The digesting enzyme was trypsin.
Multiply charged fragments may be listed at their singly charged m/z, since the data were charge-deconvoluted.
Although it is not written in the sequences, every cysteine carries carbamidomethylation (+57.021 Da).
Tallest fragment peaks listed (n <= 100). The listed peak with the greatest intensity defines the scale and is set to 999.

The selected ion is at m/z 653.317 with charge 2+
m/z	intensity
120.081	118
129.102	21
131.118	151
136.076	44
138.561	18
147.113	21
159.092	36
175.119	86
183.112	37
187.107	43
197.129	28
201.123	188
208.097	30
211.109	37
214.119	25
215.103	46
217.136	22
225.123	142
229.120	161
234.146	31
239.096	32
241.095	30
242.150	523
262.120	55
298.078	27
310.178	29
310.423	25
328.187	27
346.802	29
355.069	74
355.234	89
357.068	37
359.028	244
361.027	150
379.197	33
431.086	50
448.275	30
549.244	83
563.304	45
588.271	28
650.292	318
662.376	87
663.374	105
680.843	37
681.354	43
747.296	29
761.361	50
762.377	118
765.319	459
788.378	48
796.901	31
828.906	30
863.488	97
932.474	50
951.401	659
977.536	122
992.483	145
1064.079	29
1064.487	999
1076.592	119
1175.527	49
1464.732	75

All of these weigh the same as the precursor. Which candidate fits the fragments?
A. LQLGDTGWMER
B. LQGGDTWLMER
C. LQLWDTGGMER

Final answer: C, LQLWDTGGMER.

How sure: 0.99
Ions assigned: 159.092 -> Imm-W; 175.119 -> y1; 225.123 -> b2-NH3; 242.150 -> b2; 355.234 -> b3; 549.244 -> y5; 650.292 -> y6; 765.319 -> y7; 951.401 -> y8; 1064.487 -> y9